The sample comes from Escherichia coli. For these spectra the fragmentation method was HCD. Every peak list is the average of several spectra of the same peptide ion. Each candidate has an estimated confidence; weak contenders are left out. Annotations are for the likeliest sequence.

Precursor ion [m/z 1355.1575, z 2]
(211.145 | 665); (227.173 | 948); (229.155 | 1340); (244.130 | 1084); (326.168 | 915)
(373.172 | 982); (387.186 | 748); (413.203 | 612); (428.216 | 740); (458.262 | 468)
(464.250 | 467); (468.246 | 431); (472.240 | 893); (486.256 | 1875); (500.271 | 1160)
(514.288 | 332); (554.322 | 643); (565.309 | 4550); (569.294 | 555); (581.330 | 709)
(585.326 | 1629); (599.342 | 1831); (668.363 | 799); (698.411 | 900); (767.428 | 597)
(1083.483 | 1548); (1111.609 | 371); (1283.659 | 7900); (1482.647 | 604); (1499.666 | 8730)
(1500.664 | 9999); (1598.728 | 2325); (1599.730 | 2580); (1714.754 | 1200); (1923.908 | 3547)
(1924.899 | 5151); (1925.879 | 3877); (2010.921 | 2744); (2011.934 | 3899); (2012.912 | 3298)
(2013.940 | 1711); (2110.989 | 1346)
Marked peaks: 565.31 -> y5 | 1500.66 -> y14 | 1599.73 -> y15 +V | 1714.75 -> y16 +D | 1924.90 -> y18 +PL | 2011.93 -> y19 +S | 2110.99 -> y20 +V | 227.17 -> b2 +IL | 500.27 -> b5 +ASD | 599.34 -> b6 +V | 698.41 -> b7 +V | 1482.65 -> y14-H2O | 581.33 -> b6-H2O | 767.43 -> b8-H2O | 2012.91 -> b20-NH3 | 211.15 -> internal PL | 326.17 -> internal PLD | 373.17 -> internal ASDV | 387.19 -> internal LASD | 413.20 -> internal SPLD | 1925.88 -> y18 13C | 2013.94 -> b20-NH3 13C
Sequences that fit:
- ILASDVVSPLDVPGFDN(+0.98)SAMDGYAVR: high
PTMs: deamidation on N17 | Backbone bonds with an ion: 9 of 25 | Protein's organism: Escherichia coli